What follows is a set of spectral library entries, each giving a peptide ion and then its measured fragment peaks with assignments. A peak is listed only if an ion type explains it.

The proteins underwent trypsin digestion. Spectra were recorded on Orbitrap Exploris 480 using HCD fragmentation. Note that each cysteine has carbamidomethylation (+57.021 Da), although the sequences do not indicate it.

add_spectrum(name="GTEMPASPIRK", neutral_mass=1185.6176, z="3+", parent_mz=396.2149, mass=[102.055, 104.053, 129.102, 130.086, 131.081, 141.066, 141.102, 147.112, 159.076, 167.081, 169.097, 185.092, 203.101, 231.097, 233.095, 243.080, 256.129, 257.179, 261.091, 270.108, 288.118, 291.689, 300.694, 303.214, 375.734, 384.740, 390.207, 401.147, 416.299, 450.260, 498.203, 505.776, 513.350, 569.233, 600.383, 671.418, 768.472], h=[200, 116, 298, 50, 454, 171, 128, 85, 305, 100, 167, 141, 53, 40, 203, 33, 89, 160, 37, 130, 55, 55, 46, 48, 138, 1000, 33, 52, 38, 185, 45, 82, 389, 48, 369, 251, 453], ann=["imm(E)", "imm(M)", "y1-H2O", "y1-NH3", "a2", "b2-H2O", "internal-PA-CO", "y1", "b2", "internal-SP-H2O", "internal-PA", "internal-SP", "internal-TE-CO", "internal-TE", "internal-EM-CO", "internal-EM-H2O", "internal-PAS", "y4++", "internal-EM", "b3-H2O", "b3", "y5-H2O++", "y5++", "y2", "y7-H2O++", "y7++", "p-H2O+++", "b4-H2O", "y3", "y8++", "b5-H2O", "y9-H2O++", "y4", "b6-H2O", "y5", "y6", "y7"])
Match probability: 0.99